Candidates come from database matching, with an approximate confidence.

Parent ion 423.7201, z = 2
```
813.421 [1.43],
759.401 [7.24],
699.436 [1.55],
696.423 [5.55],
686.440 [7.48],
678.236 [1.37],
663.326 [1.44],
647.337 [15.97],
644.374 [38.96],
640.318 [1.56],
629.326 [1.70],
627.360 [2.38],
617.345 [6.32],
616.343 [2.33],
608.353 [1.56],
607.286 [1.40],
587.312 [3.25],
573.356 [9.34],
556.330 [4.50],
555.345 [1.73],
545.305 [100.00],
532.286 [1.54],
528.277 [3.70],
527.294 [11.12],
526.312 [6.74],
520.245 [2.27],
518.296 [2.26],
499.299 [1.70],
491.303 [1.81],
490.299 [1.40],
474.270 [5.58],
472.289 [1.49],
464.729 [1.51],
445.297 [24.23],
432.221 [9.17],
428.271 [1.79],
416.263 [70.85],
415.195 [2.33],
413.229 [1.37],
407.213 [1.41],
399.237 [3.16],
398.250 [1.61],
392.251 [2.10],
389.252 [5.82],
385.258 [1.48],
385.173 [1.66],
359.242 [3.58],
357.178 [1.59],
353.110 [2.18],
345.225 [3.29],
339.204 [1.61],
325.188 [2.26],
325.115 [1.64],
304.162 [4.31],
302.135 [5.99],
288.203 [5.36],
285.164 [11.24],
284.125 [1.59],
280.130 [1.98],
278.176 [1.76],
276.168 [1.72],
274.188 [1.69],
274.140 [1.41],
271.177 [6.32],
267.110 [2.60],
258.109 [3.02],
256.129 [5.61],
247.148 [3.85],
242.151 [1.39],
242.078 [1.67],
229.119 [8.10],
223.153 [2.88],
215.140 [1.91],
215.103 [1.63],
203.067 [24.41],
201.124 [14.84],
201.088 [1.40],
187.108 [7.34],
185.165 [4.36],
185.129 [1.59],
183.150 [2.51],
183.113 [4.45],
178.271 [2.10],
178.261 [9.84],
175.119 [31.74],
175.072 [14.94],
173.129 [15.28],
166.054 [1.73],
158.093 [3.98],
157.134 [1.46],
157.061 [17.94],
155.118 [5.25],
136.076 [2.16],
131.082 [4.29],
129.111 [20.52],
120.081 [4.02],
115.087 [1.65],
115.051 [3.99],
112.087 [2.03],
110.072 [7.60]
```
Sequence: SDVEGAIR
Chance of being right: 0.99
Alternative assignments: none found
Modified residues: none | Elemental formula: C34H59N11O14 | Error: +1.6 ppm | Share of listed intensity explained: 55% | Cleavages seen: 7 of 7 | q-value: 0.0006 | Neutral mass: 845.426 Da | Residues whose order the peaks leave open: none
Explained peaks:
| m/z | ion |
|---|---|
| 545.305 | y5 |
| 416.263 | y4 |
| 644.374 | y6 |
| 175.119 | y1 |
| 203.067 | b2 |
| 175.072 | a2 |
| 201.124 | int(VE-CO) |
| 527.294 | y5-H2O |
| 229.119 | int(VE) |
| 187.108 | int(DV-CO) |
| 759.401 | y7 |
| 271.177 | y2-NH3 |
| 302.135 | b3 |
| 288.203 | y2 |
| 158.093 | y1-NH3 |
| 528.277 | y5-NH3 |
| 359.242 | y3 |
| 399.237 | y4-NH3 |
| 258.109 | int(EGA) |
| 112.087 | immonium R-NH3 |
| 215.103 | int(DV) |
| 398.250 | y4-H2O |
| 357.178 | int(VEGA) |
| 185.129 | int(AI) |
| 284.125 | b3-H2O |
| 157.134 | int(AI-CO) |
| 274.140 | a3 |
| 242.151 | int(GAI) |

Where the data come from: This one is from Rhizobium etli CFN 42. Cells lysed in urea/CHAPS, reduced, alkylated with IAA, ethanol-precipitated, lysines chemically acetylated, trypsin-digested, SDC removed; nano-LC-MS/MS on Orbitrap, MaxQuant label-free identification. Sample conditions: strain: CFN42; material: free-living cells; setting: free-living culture; time: 6 h growth; medium: minimal medium with ammonium chloride and succinate. The protease used was trypsin. Fragmentation: HCD; instrument: LTQ.